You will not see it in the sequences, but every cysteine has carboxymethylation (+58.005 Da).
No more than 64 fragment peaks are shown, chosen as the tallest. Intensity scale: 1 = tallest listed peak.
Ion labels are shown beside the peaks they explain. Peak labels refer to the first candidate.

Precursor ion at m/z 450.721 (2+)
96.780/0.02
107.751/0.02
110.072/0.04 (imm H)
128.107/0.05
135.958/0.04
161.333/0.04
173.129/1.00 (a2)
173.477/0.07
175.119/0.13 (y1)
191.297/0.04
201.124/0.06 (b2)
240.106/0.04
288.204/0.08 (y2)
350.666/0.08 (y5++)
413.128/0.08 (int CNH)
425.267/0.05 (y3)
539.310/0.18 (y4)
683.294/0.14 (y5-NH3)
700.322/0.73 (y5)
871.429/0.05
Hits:
1) SICNHLR 0.99
Mods: only the fixed ones
Matched intensity: 87%
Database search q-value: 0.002
Observed mass: 899.427 Da
Order taken from the database: S1-I2

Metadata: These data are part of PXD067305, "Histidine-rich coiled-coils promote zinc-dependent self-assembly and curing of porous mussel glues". Sample species: Mytilus edulis. The study examines a histidine-rich mussel foot protein (mefp-12) and its role in zinc-dependent assembly and curing of mussel adhesive plaques. Gel bands of mussel glue proteins were analysed by proteomics to identify proteins. Digested with trypsin. Run on Orbitrap Fusion.